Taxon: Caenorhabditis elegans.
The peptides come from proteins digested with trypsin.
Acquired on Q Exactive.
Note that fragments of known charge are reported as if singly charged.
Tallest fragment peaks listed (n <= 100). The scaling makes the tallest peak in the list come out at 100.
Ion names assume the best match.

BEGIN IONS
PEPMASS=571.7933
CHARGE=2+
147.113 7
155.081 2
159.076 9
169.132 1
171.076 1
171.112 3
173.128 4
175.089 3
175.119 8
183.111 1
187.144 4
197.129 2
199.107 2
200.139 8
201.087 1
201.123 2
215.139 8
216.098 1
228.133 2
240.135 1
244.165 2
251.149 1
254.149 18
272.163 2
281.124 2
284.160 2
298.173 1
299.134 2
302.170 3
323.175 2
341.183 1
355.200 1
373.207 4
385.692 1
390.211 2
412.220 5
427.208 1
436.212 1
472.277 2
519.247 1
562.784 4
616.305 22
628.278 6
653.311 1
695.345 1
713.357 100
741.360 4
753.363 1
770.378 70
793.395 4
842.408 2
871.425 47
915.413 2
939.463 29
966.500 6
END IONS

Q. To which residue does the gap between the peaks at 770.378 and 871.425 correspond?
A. The gap is 101.047, which matches threonine (T), residue mass 101.048.

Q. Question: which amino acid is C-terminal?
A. Arginine, R.

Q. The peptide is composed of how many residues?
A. 11 amino acid residues.

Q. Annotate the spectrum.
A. 175.12 [y1 +R], 390.21 [y3 +NT], 519.25 [y4 +E], 616.31 [y5 +P], 713.36 [y6 +P], 770.38 [y7 +G], 385.69 [y7++], 871.43 [y8 +T], 436.21 [y8++], 159.08 [b2 +AS], 272.16 [b3 +L], 373.21 [b4 +T], 695.35 [y6-H2O], 427.21 [y8-H2O++], 966.50 [y9-H2O], 254.15 [b3-H2O], 355.20 [b4-H2O], 412.22 [b5-H2O], 244.17 [a3], 562.78 [precursor-H2O++], 155.08 [int(GP)], 173.13 [int(SL-CO)], 183.11 [int(SL-H2O)], 187.14 [int(LT-CO)], 197.13 [int(LT-H2O)], 201.12 [int(SL)], 215.14 [int(LT)], 216.10 [int(NT)], 284.16 [int(SLT-H2O)], 302.17 [int(SLT)]

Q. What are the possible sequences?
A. ASLTGPPENTR
Certainty: secure, 99%
Runners-up: -

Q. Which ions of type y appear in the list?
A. y1, y3, y4, y5, y6, y7 and y8.

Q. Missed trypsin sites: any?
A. No.

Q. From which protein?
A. Eukaryotic translation initiation factor 3 subunit C (eif-3.C, O02328), residues 681 to 691.

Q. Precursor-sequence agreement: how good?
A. The computed m/z is 571.7937; the error is therefore -0.6 ppm.